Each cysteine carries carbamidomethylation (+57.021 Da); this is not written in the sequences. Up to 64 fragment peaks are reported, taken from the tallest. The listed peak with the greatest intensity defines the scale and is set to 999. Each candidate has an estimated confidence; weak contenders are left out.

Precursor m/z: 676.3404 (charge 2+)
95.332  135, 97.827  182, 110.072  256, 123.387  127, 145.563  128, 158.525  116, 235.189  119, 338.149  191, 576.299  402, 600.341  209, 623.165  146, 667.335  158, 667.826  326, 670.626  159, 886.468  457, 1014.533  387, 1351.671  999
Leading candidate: EAHQGSAAPVTQR [strong]
Chemical formula: C55H90N20O20; Monoisotopic mass: 1350.6640 Da; Precursor mass error: +1.6 ppm; Explained intensity: 75%; Observed mass: 1350.666 Da; Order not fixed by the main ion series: E1-A2, G5-A8, P9-R13
Ion assignments:
95.332  135 (unassigned), 97.827  182 (unassigned), 110.072  256 (Imm-H), 123.387  127 (unassigned), 145.563  128 (unassigned), 158.525  116 (unassigned), 235.189  119 (unassigned), 338.149  191 (b3), 576.299  402 (y11++), 600.341  209 (y5), 623.165  146 (unassigned), 667.335  158 (prec-H2O++), 667.826  326 (prec-NH3++), 670.626  159 (unassigned), 886.468  457 (y9), 1014.533  387 (y10), 1351.671  999 (prec)

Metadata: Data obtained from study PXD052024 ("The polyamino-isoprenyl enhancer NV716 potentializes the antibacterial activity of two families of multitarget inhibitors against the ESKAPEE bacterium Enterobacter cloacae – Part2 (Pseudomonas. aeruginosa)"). This one is from Pseudomonas aeruginosa BWHPSA046. Sample details: strain: PAO1; material: total cell lysate; extract: streptavidin enrichment of desthiobiotin-clicked proteins. Protein digestion was performed with trypsin. These spectra were measured on Q Exactive Plus. Fragment peaks have been charge-reduced to 1+ wherever their charge could be determined.